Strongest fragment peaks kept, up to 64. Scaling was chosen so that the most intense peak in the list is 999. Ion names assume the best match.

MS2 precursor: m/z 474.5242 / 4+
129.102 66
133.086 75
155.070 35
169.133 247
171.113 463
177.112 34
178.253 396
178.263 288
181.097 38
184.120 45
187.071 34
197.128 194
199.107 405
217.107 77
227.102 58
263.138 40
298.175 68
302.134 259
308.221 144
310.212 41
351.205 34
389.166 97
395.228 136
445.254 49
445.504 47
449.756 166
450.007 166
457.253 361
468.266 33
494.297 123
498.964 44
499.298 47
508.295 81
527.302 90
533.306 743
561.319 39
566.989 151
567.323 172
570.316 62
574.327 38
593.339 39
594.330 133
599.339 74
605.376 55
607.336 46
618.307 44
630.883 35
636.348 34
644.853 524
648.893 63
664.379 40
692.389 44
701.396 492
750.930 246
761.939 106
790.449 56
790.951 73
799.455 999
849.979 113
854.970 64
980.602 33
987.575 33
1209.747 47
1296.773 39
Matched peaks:
y3: 302.134
y4: 389.166
y6: 618.307
y10++: 594.330
y11++: 644.853
y12++: 701.396
y13++: 750.930
y14++: 799.455
y14+++: 533.306
y15++: 849.979
y15+++: 566.989
y16+++: 599.339
y16++++: 449.756
b2: 197.128
b3: 298.175
b4: 395.228
b5: 494.297
y2-H2O: 187.071
y12-H2O++: 692.389
y14-H2O++: 790.449
a2: 169.133
int PT-CO: 171.113
int PT-H2O: 181.097
int PT: 199.107
int PE: 227.102
int PVI: 310.212
y16++++ isotope: 450.007
y15+++ isotope: 567.323
y14-H2O++ isotope: 790.951
Possible sequences:
1. VPTPVITWRKVTKSPEG	0.99
Chemical formula: C87H143N23O24; Precursor mass error: +0.0 ppm; Bonds covered: 10 of 16; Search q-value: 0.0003; Source protein: Insulin-like growth factor-binding protein-like 1 (IGFBPL1, Q8WX77); Protein positions: 181-197; Organism: Homo sapiens; Order not shown by the fragments: W8-V11, T12-K13, P15-G17

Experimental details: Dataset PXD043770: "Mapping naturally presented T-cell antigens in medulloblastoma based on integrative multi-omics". Organism: Homo sapiens. Sample conditions: material: brain tumor tissue; clinical group: medulloblastoma; extract: HLA class II immunoprecipitation (Tü39 and L243). No protease step here; the peptides were measured undigested. Fragmentation by HCD; spectra measured on Orbitrap Fusion Lumos.